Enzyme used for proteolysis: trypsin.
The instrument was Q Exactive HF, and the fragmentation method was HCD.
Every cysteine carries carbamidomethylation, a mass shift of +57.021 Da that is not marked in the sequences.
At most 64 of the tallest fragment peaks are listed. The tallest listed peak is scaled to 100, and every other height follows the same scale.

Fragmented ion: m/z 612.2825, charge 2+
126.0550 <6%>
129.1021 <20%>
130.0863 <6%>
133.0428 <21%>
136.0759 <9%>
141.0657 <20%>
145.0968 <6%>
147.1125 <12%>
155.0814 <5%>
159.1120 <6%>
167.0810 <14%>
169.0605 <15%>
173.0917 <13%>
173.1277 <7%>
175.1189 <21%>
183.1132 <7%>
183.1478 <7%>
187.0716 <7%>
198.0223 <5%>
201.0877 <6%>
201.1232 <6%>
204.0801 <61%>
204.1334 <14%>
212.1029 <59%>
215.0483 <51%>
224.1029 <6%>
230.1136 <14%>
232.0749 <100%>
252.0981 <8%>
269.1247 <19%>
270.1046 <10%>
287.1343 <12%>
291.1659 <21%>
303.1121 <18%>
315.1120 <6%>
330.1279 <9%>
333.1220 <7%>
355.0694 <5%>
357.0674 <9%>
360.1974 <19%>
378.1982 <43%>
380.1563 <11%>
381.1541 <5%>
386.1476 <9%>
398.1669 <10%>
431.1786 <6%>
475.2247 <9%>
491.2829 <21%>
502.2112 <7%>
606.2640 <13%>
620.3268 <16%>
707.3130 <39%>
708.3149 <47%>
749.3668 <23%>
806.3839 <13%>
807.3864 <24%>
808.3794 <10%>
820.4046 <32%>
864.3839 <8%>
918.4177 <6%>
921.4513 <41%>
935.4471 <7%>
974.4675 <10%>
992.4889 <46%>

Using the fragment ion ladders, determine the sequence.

In neutral form, the 2+ precursor at m/z 612.2825 has a mass of 1222.550 Da.

Reading the y ions from the C-terminus, with water plus a proton (19.018) as the start:
y1 147.1125: +128.0947 = K
y2 204.1334: +57.0209 = G
y3 291.1659: +87.0325 = S
y4 378.1982: +87.0323 = S
y5 491.2829: +113.0847 = L/I
y6 620.3268: +129.0439 = E
y7 749.3668: +129.0400 = E
y8 820.4046: +71.0378 = A
y9 921.4513: +101.0467 = T
y10 992.4889: +71.0376 = A
The whole peptide (MH+) lies 231.07 above the last y ion, matching a gap consistent with A + C(+57.02)

b ions: N-terminus first, starting mass one proton (1.007):
b2 232.0749: +231.0676 = a gap consistent with A + C(+57.02)
b3 303.1121: +71.0372 = A

Together the steps give <231.0676>ATAEELSSGK, with each open stretch written as its mass. Leu and Ile weigh the same, so both are written L.

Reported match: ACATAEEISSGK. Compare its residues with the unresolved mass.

The gap of 231.0676 is AC(+57.02), calculated 231.068.
The peptide's calculated mass is 1222.550 Da.

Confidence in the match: 99%
Assignments: 147.1125 -> y1 | 204.1334 -> y2 | 291.1659 -> y3 | 378.1982 -> y4 | 491.2829 -> y5 | 620.3268 -> y6 | 749.3668 -> y7 | 820.4046 -> y8 | 921.4513 -> y9 | 992.4889 -> y10 | 232.0749 -> b2 | 303.1121 -> b3 | 129.1021 -> y1-18 | 130.0863 -> y1-17 | 386.1476 -> b4-18 | 204.0801 -> a2 | 145.0968 -> internal-AT-28 | 155.0814 -> internal-AT-18 | 173.0917 -> internal-AT | 173.1277 -> internal-IS-28 | 183.1132 -> internal-IS-18 | 201.0877 -> internal-AE | 201.1232 -> internal-IS | 315.1120 -> internal-CAT-18 | 330.1279 -> internal-AEE | 333.1220 -> internal-CAT | 431.1786 -> internal-TAEE | 133.0428 -> Imm-C(cam)